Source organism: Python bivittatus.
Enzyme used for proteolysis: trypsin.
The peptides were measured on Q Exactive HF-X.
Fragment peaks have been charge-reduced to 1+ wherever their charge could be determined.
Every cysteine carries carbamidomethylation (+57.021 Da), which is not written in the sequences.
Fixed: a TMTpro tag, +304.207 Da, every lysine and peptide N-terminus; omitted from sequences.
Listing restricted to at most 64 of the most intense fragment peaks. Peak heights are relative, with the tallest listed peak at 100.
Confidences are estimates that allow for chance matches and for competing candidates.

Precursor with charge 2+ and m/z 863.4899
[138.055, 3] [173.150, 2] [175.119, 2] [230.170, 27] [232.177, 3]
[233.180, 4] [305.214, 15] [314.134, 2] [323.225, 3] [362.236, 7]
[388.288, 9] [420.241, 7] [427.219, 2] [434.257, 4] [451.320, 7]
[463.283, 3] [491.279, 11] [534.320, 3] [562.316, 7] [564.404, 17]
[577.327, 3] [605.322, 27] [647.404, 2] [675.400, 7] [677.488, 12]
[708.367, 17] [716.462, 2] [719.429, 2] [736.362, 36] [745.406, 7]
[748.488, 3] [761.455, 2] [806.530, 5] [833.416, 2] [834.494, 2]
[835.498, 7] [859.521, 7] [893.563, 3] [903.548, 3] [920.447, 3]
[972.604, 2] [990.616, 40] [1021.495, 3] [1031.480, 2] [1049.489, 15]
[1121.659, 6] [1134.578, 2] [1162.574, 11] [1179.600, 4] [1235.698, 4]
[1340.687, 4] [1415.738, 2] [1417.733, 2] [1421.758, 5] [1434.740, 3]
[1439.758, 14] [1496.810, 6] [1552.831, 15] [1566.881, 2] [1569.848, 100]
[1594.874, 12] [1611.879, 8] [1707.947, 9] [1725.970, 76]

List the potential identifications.
GENMPSELKL
Confidence: almost certain, 99%

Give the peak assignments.
305.21 whole tag | 314.13 internal-PSE | 362.24 b1 | 427.22 internal-PSEL | 463.28 a2 | 491.28 b2 | 564.40 y2 | 577.33 a3 | 605.32 b3 | 677.49 y3 | 708.37 a4 | 736.36 b4 | 806.53 y4 | 833.42 b5 | 859.52 internal-PSELK | 893.56 y5 | 920.45 b6 | 972.60 y6-18 | 990.62 y6 | 1021.50 a7 | 1031.48 b7-18 | 1049.49 b7 | 1121.66 y7 | 1134.58 a8 | 1162.57 b8 | 1235.70 y8 | 1566.88 a9 | 1594.87 b9 | 1725.97 p

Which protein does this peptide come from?
Glyoxylate reductase/hydroxypyruvate reductase (GRHPR, A0A9F5N4I6), residues 299 to 308.

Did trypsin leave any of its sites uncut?
1, C-terminal to K9.